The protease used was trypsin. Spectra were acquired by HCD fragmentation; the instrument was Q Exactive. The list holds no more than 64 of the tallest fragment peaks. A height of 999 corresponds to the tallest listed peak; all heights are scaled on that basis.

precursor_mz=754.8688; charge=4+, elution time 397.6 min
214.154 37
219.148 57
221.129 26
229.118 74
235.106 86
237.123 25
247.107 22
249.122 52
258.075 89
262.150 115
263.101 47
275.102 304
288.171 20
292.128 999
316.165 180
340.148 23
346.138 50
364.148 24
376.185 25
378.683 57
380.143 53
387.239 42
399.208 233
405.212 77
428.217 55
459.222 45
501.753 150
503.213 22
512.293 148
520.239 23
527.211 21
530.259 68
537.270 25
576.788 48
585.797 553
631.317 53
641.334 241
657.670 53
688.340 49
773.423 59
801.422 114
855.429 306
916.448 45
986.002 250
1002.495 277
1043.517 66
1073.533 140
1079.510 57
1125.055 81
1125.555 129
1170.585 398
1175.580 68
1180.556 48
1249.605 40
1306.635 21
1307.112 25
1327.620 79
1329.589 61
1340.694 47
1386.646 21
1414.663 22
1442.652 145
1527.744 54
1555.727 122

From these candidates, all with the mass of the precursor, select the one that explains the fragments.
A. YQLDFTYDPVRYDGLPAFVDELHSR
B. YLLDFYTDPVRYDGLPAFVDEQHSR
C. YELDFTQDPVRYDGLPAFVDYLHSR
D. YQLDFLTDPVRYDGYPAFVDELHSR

It's A: YQLDFTYDPVRYDGLPAFVDELHSR.

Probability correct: 99%
Ion assignments: b2 (292.128) | y10^2 (585.797) | y10 (1170.585) | y7 (855.429) | b2-17 (275.102) | y8 (1002.495) | y17^2 (986.002) | y5 (641.334) | y3 (399.208) | internal PAF (316.165) | y8^2 (501.753) | y4 (512.293) | y9 (1073.533) | y19^2 isotope (1125.555) | y2 (262.150) | internal DF-28 (235.106) | y19^2 (1125.055) | b3 (405.212) | internal LD (229.118) | internal PAFVD (530.259) | y20^2 (1175.580) | y18^2 (1043.517) | y6^2 (378.683) | y7^2 (428.217) | y17^3 (657.670) | internal PVRYD (631.317) | internal TYD (380.143) | internal FT (249.122) | internal DFT-18 (346.138) | internal PVRYDG (688.340) | y10-18^2 (576.788) | y12 (1340.694) | internal DF (263.101) | internal FT-28 (221.129) | y9^2 (537.270) | internal LDF (376.185) | internal DFT (364.148) | b4 (520.239) | b4-17 (503.213) | internal DFTY (527.211)